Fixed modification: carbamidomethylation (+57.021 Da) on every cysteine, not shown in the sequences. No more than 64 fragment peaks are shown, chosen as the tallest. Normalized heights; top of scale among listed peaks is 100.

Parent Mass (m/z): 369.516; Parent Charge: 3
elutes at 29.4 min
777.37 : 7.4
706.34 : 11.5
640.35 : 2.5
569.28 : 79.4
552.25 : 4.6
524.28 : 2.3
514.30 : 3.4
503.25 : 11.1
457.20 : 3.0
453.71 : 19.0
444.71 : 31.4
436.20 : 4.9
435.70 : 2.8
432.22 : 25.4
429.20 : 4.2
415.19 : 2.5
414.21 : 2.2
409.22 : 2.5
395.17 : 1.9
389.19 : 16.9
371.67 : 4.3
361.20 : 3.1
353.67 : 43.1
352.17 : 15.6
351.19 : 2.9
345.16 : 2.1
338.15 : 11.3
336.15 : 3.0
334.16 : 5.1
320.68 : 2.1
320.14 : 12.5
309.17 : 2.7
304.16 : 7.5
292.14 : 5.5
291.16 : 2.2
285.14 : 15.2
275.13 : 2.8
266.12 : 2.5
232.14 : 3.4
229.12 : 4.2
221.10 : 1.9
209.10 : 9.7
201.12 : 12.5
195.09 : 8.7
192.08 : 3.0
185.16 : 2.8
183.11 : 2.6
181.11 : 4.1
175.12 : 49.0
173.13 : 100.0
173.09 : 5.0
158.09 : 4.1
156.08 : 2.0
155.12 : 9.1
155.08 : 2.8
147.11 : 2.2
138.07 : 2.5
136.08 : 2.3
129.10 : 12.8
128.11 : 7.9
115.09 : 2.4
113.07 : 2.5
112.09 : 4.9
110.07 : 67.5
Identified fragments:
110.07 → imm H
112.09 → imm R-NH3
158.09 → y1-NH3
173.13 → a2
175.12 → y1
181.11 → int. AH-CO
183.11 → b2-H2O
201.12 → b2
209.10 → int. AH
229.12 → int. VE
266.12 → int. HQ
275.13 → int. HH
285.14 → y4²⁺
304.16 → y2
320.14 → int. EAH-H2O
338.15 → int. EAH
345.16 → y5-NH3²⁺
353.67 → y5²⁺
389.19 → y6²⁺
395.17 → int. HQE
414.21 → y3-H2O
415.19 → y3-NH3
432.22 → y3
444.71 → y7-H2O²⁺
453.71 → y7²⁺
503.25 → y8²⁺
552.25 → y4-NH3
569.28 → y4
706.34 → y5
777.37 → y6
Best candidate: TVEAHHQER (0.99)
Explained intensity: 80%; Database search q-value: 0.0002; Residues whose order the peaks leave open: none

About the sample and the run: Digestion enzyme: trypsin. Run on Orbitrap Exploris 480, fragmented with HCD.